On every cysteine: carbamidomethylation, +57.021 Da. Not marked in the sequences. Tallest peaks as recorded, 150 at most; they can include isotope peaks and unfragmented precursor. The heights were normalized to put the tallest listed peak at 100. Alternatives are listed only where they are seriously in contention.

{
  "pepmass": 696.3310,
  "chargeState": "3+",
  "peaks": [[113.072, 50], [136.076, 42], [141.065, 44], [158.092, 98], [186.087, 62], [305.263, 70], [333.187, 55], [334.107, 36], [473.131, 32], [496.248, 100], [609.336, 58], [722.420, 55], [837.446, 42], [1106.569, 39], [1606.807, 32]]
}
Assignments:
| m/z | ion |
|---|---|
| 136.076 | Imm-Y |
| 158.092 | a(2) |
| 186.087 | b(2) |
| 333.187 | y(3) |
| 334.107 | int(DAM(ox)) |
| 496.248 | y(4) |
| 609.336 | y(5) |
| 722.420 | y(6) |
| 837.446 | y(7) |
Assignment: NATDSAMIIDAM(ox)DLLYTGR - 55% or NATDSAM(ox)IIDAMDLLYTGR - 35%
Localization is not certain.

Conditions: The sample was prepared from Cupriavidus necator H16. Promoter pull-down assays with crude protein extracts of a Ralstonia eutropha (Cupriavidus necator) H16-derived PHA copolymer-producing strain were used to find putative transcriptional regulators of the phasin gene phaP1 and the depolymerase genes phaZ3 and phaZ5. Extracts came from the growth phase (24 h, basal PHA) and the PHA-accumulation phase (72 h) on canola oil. Sample details: strain: Re2058/pCB113 (derived from H16); material: promoter pull-down eluate from crude protein extract; medium: mineral salts medium with canola oil and urea; treatment: promoter DNA pull-down. The digestion used trypsin. The experiment used Q Exactive HF as its mass spectrometer. Fragments with a clear isotope pattern were recalculated as singly charged ions.